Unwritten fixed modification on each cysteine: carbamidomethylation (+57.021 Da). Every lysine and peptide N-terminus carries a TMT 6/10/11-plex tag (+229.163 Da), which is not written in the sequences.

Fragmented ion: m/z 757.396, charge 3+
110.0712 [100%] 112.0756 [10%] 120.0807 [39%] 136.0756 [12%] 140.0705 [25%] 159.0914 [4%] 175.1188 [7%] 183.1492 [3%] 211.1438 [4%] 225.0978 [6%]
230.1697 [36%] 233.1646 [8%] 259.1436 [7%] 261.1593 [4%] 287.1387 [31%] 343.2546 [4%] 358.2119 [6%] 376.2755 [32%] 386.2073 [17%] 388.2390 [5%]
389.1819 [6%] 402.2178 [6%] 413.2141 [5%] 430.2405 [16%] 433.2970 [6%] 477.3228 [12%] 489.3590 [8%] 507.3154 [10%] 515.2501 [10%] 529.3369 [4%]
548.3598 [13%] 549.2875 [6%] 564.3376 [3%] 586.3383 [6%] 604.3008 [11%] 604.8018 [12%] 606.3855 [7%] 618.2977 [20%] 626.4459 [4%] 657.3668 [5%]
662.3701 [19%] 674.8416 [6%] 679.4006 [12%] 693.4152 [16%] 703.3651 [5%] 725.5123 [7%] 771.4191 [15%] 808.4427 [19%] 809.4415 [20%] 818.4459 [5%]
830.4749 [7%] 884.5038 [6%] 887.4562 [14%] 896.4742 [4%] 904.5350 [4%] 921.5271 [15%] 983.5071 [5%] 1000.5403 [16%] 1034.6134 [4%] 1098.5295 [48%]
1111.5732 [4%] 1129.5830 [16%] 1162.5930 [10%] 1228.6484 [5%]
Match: ASPTGQLYDMFHSVMK (prob. 99%)
Modified residues: only the fixed ones
Chemical formula: C96[13C]8H162N22[15N]2O28S2
Theoretical neutral mass: 2269.1641 Da
Cleavage: one end was not made by the enzyme
Residues the ladder does not order: A1-S2, P3-T4, G5-Q6, Y8-D9, M10-F11
Annotation:
110.0712 [100%] [Imm-H] 112.0756 [10%] [unknown] 120.0807 [39%] [Imm-F] 136.0756 [12%] [Imm-Y] 140.0705 [25%] [unknown] 159.0914 [4%] [unknown] 175.1188 [7%] [unknown] 183.1492 [3%] [unknown] 211.1438 [4%] [unknown] 225.0978 [6%] [unknown]
230.1697 [36%] [tag ion] 233.1646 [8%] [unknown] 259.1436 [7%] [unknown] 261.1593 [4%] [unknown] 287.1387 [31%] [unknown] 343.2546 [4%] [unknown] 358.2119 [6%] [unknown] 376.2755 [32%] [y1] 386.2073 [17%] [unknown] 388.2390 [5%] [b2]
389.1819 [6%] [unknown] 402.2178 [6%] [unknown] 413.2141 [5%] [unknown] 430.2405 [16%] [unknown] 433.2970 [6%] [unknown] 477.3228 [12%] [unknown] 489.3590 [8%] [unknown] 507.3154 [10%] [y2] 515.2501 [10%] [unknown] 529.3369 [4%] [unknown]
548.3598 [13%] [unknown] 549.2875 [6%] [unknown] 564.3376 [3%] [unknown] 586.3383 [6%] [b4] 604.3008 [11%] [unknown] 604.8018 [12%] [unknown] 606.3855 [7%] [y3] 618.2977 [20%] [unknown] 626.4459 [4%] [unknown] 657.3668 [5%] [unknown]
662.3701 [19%] [unknown] 674.8416 [6%] [unknown] 679.4006 [12%] [unknown] 693.4152 [16%] [y4] 703.3651 [5%] [unknown] 725.5123 [7%] [unknown] 771.4191 [15%] [b6] 808.4427 [19%] [unknown] 809.4415 [20%] [unknown] 818.4459 [5%] [unknown]
830.4749 [7%] [y5] 884.5038 [6%] [b7] 887.4562 [14%] [unknown] 896.4742 [4%] [unknown] 904.5350 [4%] [unknown] 921.5271 [15%] [unknown] 983.5071 [5%] [unknown] 1000.5403 [16%] [unknown] 1034.6134 [4%] [unknown] 1098.5295 [48%] [unknown]
1111.5732 [4%] [unknown] 1129.5830 [16%] [unknown] 1162.5930 [10%] [b9] 1228.6484 [5%] [unknown]

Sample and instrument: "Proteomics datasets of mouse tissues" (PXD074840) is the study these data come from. Material from Mus musculus was analysed. The sample: strain: C57BL/6N; sex: male and female mixed in TMT set. The enzyme used for digestion was trypsin. Acquisition details: instrument Orbitrap Exploris 240, fragmentation HCD.